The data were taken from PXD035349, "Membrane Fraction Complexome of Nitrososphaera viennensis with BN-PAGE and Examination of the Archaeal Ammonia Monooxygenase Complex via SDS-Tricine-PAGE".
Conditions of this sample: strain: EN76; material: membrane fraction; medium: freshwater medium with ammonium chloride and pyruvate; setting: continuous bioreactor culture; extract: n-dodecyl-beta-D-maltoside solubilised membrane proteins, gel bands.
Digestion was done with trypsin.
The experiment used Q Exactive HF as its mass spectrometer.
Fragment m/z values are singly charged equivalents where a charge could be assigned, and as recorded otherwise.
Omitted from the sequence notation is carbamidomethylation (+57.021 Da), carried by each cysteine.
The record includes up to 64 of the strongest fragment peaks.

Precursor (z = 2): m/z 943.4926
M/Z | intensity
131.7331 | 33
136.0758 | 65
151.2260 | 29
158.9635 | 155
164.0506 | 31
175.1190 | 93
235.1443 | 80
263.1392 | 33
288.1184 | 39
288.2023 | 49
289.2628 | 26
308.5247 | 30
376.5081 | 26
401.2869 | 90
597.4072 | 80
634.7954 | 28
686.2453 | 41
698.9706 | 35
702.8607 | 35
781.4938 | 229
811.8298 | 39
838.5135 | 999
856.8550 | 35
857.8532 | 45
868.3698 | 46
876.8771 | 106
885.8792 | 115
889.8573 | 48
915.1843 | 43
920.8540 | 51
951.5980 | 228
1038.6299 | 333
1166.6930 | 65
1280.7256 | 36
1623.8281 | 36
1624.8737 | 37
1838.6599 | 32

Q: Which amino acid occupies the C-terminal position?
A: That is arginine (R).

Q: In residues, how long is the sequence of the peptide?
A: The peptide has 17 residues.

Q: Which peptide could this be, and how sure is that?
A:
#1 YVDNNNQSIGPSPVIIR	99%

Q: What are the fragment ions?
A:
175.1190  y1
288.2023  y2
401.2869  y3
597.4072  y5
781.4938  y7
838.5135  y8
951.5980  y9
1038.6299  y10
1166.6930  y11
1280.7256  y12
263.1392  b2
235.1443  a2
136.0758  imm. Y

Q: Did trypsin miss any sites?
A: Zero missed sites.

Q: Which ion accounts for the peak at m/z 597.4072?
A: The ion y5 accounts for m/z 597.4072: the last 5 residues (PVIIR), charge 1+.